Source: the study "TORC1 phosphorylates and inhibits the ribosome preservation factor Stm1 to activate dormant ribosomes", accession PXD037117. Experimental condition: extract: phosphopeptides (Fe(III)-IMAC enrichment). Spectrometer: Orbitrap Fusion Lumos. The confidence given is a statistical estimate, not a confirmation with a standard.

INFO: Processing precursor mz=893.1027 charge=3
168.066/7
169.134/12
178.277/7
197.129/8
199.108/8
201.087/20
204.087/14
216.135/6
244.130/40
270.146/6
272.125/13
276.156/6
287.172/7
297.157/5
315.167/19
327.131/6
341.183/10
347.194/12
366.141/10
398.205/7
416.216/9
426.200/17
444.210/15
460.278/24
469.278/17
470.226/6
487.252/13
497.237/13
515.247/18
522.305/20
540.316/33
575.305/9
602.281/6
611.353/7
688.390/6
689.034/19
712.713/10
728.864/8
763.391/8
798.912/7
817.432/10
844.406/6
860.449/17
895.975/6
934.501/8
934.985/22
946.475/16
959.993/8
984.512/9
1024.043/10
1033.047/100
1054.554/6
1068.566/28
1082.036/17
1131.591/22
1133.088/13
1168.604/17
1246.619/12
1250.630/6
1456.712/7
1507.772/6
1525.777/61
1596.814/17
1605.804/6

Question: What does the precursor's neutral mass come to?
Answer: M = (m/z − 1.00728) × 3 = 2676.286 Da.

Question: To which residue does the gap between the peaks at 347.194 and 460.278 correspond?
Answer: The match is leucine or isoleucine (L/I): gap 113.084, residue mass 113.084.

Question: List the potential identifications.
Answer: SGVAEAPVGSKAPS[+79.9663]IDGKEELDLAEK
Match confidence: 99%

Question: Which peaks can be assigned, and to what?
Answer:
ion	m/z
y2	276.16
y3	347.19
y4	460.28
y5	575.31
y6	688.39
y7	817.43
y8	946.48
y10	1131.59
y11	1246.62
y20^2+	1082.04
b3	244.13
b4	315.17
b5	444.21
b6	515.25
b12	1054.55
y14-H3PO4	1525.78
y14-H3PO4^2+	763.39
y15-H3PO4	1596.81
y15-H3PO4^2+	798.91
y18-H3PO4^2+	934.99
y19-H3PO4^2+	984.51
y20-H3PO4^2+	1033.05
y21-H3PO4^2+	1068.57
y22-H3PO4^2+	1133.09
y23-H3PO4^2+	1168.60
b4-H2O	297.16
b5-H2O	426.20
b6-H2O	497.24
a3	216.14
a4	287.17
a5	416.22
a6	487.25
prec-H3PO4^3+	860.45
internal-PV-CO	169.13
internal-PV	197.13
internal-AE	201.09
internal-AEA	272.13
internal-PVGS	341.18
internal-PVGSK	469.28
internal-PVGSKA	540.32